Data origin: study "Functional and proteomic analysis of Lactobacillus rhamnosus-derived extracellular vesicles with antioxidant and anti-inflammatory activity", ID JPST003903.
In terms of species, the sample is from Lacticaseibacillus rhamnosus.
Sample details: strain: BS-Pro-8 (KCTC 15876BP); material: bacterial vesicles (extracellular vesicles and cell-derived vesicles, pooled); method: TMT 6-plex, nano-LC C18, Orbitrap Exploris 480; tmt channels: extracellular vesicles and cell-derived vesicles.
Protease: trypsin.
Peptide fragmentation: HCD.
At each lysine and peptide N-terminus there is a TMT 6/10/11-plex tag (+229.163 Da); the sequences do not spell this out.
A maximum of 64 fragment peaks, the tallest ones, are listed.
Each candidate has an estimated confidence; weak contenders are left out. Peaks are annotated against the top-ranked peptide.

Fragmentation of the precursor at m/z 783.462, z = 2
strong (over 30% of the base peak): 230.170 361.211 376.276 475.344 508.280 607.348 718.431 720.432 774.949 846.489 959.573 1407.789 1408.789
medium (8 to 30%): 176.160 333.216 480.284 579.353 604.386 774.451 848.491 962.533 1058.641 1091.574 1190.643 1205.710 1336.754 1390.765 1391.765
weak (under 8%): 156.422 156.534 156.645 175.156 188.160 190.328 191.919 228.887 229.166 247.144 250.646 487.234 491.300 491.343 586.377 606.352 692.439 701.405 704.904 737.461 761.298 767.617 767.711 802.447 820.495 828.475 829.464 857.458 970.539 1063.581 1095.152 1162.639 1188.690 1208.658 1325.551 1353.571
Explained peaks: 376.276 y1+, 475.344 y2+, 604.386 y3+, 718.431 y4+, 846.489 y5+, 959.573 y6+, 1058.641 y7+, 1205.710 y8+, 361.211 b1+, 508.280 b2+, 607.348 b3+, 720.432 b4+, 848.491 b5+, 962.533 b6+, 1091.574 b7+, 1190.643 b8+, 586.377 y3-H2O+, 701.405 y4-NH3+, 828.475 y5-H2O+, 829.464 y5-NH3+, 1188.690 y8-NH3+, 333.216 a1+, 579.353 a3+, 692.439 a4+, 820.495 a5+, 1063.581 a7+, 774.451 prec-H2O++, 774.949 prec-NH3++, 247.144 int FV, 230.170 tag ion
Proposed peptide: MFVLQNEVK
P(correct): 99%
Mods: only the fixed ones
Share of listed intensity explained: 73%
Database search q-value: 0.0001
Order not shown by the fragments: none